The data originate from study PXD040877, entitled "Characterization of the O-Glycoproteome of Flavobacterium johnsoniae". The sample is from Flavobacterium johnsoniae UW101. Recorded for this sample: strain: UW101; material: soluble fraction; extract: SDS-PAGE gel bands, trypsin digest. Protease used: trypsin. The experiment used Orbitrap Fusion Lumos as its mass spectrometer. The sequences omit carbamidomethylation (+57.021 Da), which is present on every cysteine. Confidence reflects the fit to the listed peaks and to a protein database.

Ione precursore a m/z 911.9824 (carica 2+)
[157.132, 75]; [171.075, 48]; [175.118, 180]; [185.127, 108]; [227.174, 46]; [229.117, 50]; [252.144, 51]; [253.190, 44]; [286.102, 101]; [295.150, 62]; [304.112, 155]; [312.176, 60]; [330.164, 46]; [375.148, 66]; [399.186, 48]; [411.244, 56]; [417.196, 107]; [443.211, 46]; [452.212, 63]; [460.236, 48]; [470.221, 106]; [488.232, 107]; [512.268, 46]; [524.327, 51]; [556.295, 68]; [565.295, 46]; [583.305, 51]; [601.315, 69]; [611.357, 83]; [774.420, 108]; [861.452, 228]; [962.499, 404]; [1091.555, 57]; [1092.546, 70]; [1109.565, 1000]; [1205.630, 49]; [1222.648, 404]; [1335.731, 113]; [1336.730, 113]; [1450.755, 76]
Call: LASTDLIFTSYSIVHR, firm
Chemical formula: C83H131N21O25
Calculated mass: 1821.9625 Da
Explained intensity: 90%
From protein: Non-specific serine/threonine protein kinase (Fjoh_1760, A5FJ22)
Residues: 601-616
Measured neutral mass: 1821.950 Da
Residues whose order the peaks leave open: L1-A2, S3-T4
Annotated peaks: 175.118 is y1+, 312.176 is y2+, 411.244 is y3+, 524.327 is y4+, 611.357 is y5+, 774.420 is y6+, 861.452 is y7+, 962.499 is y8+, 1109.565 is y9+, 1222.648 is y10+, 1335.731 is y11+, 1450.755 is y12+, 185.127 is b2+, 488.232 is b5+, 601.315 is b6+, 295.150 is y2-NH3+, 1091.555 is y9-H2O+, 1092.546 is y9-NH3+, 1205.630 is y10-NH3+, 470.221 is b5-H2O+, 583.305 is b6-H2O+, 157.132 is a2+, 460.236 is a5+, 227.174 is int LI, 229.117 is int DL, 286.102 is int STD-H2O, 304.112 is int STD, 330.164 is int TDL, 375.148 is int ASTD, 417.196 is int STDL, 1336.730 is y11+ iso1